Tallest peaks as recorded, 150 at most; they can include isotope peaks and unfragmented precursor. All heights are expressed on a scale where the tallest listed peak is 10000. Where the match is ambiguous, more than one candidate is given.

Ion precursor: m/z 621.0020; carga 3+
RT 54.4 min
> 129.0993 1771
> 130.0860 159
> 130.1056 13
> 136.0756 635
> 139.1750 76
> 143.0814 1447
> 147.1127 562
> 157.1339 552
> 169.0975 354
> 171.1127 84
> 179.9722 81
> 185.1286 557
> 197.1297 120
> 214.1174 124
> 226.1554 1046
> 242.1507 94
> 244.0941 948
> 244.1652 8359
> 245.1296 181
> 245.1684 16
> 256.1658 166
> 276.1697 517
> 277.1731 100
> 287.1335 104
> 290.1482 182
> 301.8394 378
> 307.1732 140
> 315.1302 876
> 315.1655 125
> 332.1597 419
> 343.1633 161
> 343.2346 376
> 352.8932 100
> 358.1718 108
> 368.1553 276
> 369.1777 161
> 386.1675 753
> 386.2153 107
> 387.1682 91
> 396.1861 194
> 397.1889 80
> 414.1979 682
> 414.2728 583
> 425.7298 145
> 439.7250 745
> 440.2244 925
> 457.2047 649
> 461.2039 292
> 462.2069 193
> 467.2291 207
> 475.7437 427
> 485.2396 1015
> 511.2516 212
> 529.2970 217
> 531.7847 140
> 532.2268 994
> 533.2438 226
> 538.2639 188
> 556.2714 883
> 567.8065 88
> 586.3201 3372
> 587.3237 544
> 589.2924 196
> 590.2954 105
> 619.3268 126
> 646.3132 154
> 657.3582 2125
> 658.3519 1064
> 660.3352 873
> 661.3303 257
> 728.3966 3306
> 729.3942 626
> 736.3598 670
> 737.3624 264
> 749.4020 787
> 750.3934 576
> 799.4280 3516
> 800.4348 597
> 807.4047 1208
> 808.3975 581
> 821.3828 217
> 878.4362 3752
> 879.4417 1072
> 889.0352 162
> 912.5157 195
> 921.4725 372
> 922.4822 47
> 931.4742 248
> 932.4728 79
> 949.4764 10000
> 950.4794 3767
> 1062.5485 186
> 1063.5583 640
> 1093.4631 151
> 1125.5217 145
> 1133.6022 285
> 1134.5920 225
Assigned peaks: y1 at 147.1127; y2 at 244.1652; y3 at 343.2346; y4 at 414.2728; y5 at 529.2970; y6 at 586.3201; y7 at 657.3582; y8 at 728.3966; y9 at 799.4280; y10 at 912.5157; b2 at 143.0814; b3 at 290.1482; b7 at 749.4020; b8 at 878.4362; b8(2+) at 439.7250; b9 at 949.4764; b10 at 1062.5485; b10(2+) at 531.7847; b11 at 1133.6022; y1-NH3 at 130.0860; y2-H2O at 226.1554; b9-H2O at 931.4742; AI-CO internal at 157.1339; PA internal at 169.0975; AV internal at 171.1127; AI internal at 185.1286; VP internal at 197.1297; AAA internal at 214.1174; AGD internal at 244.0941; AIA internal at 256.1658; FK internal at 276.1697; AAGD internal at 315.1302; PAY internal at 332.1597; GDAV internal at 343.1633; PAYE internal at 461.2039; Y immonium at 136.0756; y2 M+1 at 245.1684; FK internal M+1 at 277.1731; PAYE internal M+1 at 462.2069; y6 M+1 at 587.3237; y8 M+1 at 729.3942; y9 M+1 at 800.4348; b8 M+1 at 879.4417; b9-H2O M+1 at 932.4728; b9 M+1 at 950.4794
Top hit: AAFKPAYEAIAAAGDAVPK (confidence 99%)
PTMs: none; Theoretical neutral mass: 1859.9781 Da; Backbone bonds with an ion: 14 of 18; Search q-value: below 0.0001; Observed mass: 1859.984 Da

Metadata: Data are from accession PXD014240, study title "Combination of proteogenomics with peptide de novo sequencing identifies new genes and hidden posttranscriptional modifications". Source species: Sordaria macrospora. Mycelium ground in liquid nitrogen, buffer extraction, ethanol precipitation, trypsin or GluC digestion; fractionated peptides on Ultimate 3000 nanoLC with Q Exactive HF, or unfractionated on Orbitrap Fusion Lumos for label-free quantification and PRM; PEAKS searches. Sample details: strain: R19027 (wild type); genotype: wild type; genome: PRJNA391581; material: mycelium; time: 7 days; medium: BMM liquid medium; method: trypsin digestion, pH 8. Digestion: trypsin.